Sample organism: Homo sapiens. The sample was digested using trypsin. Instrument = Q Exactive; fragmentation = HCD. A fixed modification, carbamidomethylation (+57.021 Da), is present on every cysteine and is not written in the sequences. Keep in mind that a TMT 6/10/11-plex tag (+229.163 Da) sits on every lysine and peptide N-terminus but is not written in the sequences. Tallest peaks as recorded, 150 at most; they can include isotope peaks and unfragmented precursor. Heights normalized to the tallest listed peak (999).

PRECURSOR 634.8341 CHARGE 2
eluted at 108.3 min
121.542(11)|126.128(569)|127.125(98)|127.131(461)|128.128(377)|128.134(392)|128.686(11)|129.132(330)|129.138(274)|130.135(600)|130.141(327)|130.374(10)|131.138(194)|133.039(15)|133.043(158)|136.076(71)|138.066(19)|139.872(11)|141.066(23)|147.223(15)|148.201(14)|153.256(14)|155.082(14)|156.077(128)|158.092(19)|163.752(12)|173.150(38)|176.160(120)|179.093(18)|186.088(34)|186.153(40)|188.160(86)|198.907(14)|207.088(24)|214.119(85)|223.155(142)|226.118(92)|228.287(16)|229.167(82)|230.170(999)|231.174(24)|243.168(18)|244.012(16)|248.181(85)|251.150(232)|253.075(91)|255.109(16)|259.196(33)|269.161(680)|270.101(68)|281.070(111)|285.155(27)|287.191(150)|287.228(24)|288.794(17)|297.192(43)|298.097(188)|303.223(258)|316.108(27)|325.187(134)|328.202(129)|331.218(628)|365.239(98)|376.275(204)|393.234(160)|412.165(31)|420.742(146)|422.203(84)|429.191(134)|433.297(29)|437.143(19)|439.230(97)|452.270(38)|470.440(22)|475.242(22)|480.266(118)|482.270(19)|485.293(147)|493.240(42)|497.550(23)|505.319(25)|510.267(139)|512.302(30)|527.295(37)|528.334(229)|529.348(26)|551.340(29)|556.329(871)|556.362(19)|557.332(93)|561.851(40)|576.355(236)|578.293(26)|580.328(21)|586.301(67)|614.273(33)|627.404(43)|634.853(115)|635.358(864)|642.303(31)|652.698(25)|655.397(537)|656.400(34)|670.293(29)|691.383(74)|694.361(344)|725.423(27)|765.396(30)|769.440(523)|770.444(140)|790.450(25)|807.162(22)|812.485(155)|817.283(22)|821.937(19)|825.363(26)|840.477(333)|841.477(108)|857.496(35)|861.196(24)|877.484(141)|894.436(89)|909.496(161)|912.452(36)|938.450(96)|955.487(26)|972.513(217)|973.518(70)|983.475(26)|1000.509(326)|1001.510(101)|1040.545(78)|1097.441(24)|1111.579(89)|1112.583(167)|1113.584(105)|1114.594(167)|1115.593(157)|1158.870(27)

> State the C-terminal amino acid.
L/I, leucine or isoleucine.

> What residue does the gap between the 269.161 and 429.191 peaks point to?
The match is cysteine (C) with carbamidomethylation: gap 160.030, residue mass 160.031.

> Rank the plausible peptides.
- TPGAVNACHL, probability 0.99

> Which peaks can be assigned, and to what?
126.128 (reporter), 127.125 (reporter), 127.131 (reporter), 128.128 (reporter), 128.134 (reporter), 129.132 (reporter), 129.138 (reporter), 130.135 (reporter), 130.141 (reporter), 131.138 (reporter), 133.043 (imm. C(cam)), 226.118 (internal PGA), 230.170 (tag ion), 231.174 (tag ion 13C), 251.150 (y2-H2O+), 269.161 (y2+), 285.155 (internal AVN), 303.223 (a1+), 325.187 (internal PGAV), 331.218 (b1+), 429.191 (y3+), 439.230 (internal PGAVN), 485.293 (b3+), 510.267 (internal PGAVNA), 528.334 (a4+), 556.329 (b4+), 557.332 (b4+ 13C), 614.273 (y5+), 627.404 (a5+), 655.397 (b5+), 656.400 (b5+ 13C), 769.440 (b6+), 770.444 (b6+ 13C), 812.485 (a7+), 840.477 (b7+), 841.477 (b7+ 13C), 938.450 (y9+), 972.513 (a8+), 973.518 (a8+ 13C), 983.475 (b8-NH3+), 1000.509 (b8+), 1001.510 (b8+ 13C)

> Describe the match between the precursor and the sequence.
The computed m/z is 634.8346; the error is therefore -0.7 ppm.

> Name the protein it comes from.
Lysozyme C (LYZ, P61626), residues 88 to 97.